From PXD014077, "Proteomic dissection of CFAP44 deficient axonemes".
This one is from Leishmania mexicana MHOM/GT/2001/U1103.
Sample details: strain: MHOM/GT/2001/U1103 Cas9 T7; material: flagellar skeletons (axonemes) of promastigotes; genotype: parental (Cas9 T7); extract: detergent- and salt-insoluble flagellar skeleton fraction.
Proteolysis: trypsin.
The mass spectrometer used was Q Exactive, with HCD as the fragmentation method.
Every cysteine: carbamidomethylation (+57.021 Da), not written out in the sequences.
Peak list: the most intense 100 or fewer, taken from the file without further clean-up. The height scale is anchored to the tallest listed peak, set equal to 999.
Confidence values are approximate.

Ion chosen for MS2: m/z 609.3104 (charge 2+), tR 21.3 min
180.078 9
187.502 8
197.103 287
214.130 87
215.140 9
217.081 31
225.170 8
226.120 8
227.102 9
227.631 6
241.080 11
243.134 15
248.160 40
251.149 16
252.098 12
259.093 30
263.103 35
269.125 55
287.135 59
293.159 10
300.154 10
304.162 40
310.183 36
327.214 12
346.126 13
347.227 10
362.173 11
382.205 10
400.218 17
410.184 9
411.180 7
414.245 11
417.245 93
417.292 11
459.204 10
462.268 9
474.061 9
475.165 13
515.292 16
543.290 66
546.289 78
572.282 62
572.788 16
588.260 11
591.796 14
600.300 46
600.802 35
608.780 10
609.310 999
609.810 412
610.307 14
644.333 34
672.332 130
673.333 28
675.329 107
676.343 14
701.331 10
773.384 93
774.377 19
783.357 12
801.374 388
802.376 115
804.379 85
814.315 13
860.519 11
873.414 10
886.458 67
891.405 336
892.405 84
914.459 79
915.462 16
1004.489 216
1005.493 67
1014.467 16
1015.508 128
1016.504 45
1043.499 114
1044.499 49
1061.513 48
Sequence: GRLSEEEIER
Est. probability: 99%
Could also be: n/a
Modified residues: none
Calculated mass: 1216.6048 Da
Precursor mass error: +1.2 ppm
Share of listed intensity explained: 90%
Bonds covered: 8 of 9
Protein: Glucose-regulated protein 78 (LMXM_28_1200, E9AZT9)
Location: 537-546
Neutral mass: 1216.606 Da
Order not fixed by the main ion series: G1-R2
Fragment matches:
- y2 +ER, 304.162
- y3 +I, 417.245
- y4 +E, 546.289
- y5 +E, 675.329
- y6 +E, 804.379
- y7 +S, 891.405
- y8 +L, 1004.489
- b2 +GR, 214.130
- b3 +L, 327.214
- b4 +S, 414.245
- b5 +E, 543.290
- b6 +E, 672.332
- b7 +E, 801.374
- b8 +I, 914.459
- b9 +E, 1043.499
- y2-17, 287.135
- y3-17, 400.218
- y9-17^2+, 572.282
- b2-17, 197.103
- b7-18, 783.357
- a5, 515.292
- a6, 644.333
- a7, 773.384
- a8, 886.458
- a9, 1015.508
- precursor-18^2+, 600.300
- precursor^2+, 609.310
- internal-EI-28, 215.140
- internal-SE, 217.081
- internal-EE-18, 241.080
- internal-EI, 243.134
- internal-EE, 259.093
- internal-SEE, 346.126
- internal-SEEE, 475.165
- y9-17^2+ isotope, 572.788
- precursor-18^2+ isotope, 600.802
- precursor^2+ isotope, 609.810
- precursor^2+ 2nd isotope, 610.307
- b6 isotope, 673.333
- b7 isotope, 802.376
- y7 isotope, 892.405
- b8 isotope, 915.462
- y8 isotope, 1005.493
- a9 isotope, 1016.504
- b9 isotope, 1044.499